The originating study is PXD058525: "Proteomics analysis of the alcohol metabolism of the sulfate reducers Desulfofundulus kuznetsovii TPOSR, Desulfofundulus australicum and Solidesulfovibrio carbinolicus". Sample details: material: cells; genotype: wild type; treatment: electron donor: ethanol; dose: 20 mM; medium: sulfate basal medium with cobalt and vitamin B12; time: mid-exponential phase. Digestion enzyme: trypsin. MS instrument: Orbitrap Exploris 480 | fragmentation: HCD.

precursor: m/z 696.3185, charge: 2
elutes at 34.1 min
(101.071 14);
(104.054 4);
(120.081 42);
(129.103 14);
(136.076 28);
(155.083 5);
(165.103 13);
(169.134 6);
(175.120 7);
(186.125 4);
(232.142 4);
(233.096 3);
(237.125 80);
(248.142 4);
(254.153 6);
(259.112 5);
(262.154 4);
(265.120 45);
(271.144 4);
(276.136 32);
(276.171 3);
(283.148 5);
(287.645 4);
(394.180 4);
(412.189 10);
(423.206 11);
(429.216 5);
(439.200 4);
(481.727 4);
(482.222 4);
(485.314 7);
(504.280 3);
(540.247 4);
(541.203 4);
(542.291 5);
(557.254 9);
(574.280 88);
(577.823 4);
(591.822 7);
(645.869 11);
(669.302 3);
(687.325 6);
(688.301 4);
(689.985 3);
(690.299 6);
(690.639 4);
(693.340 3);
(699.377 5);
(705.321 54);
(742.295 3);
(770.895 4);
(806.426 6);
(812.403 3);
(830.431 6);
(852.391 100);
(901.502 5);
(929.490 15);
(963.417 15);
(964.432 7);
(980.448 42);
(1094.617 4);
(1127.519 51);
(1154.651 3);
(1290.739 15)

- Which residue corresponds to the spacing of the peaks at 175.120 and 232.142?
  Gap 57.022: glycine (G), residue mass 57.021.

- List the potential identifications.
  TYFQFMPNMGR [confident]

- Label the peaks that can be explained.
  175.120: y1
232.142: y2
574.280: y5
287.645: y5^2
705.321: y6
852.391: y7
980.448: y8
1127.519: y9
265.120: b2
412.189: b3
540.247: b4
557.254: y5-17
688.301: y6-17
963.417: y8-17
394.180: b3-18
669.302: b5-18
237.125: a2
248.142: FQ-28 internal
276.136: FQ internal
423.206: FQF internal
439.200: YFQ internal
101.071: immonium Q
104.054: immonium M
120.081: immonium F
136.076: immonium Y
Probably co-isolated: KLRADDMVPGVYYDAQGVNVPVMVEHLPLQK (5+), giving y4 485.314, b8 929.490, y9 1094.617, y11 1290.739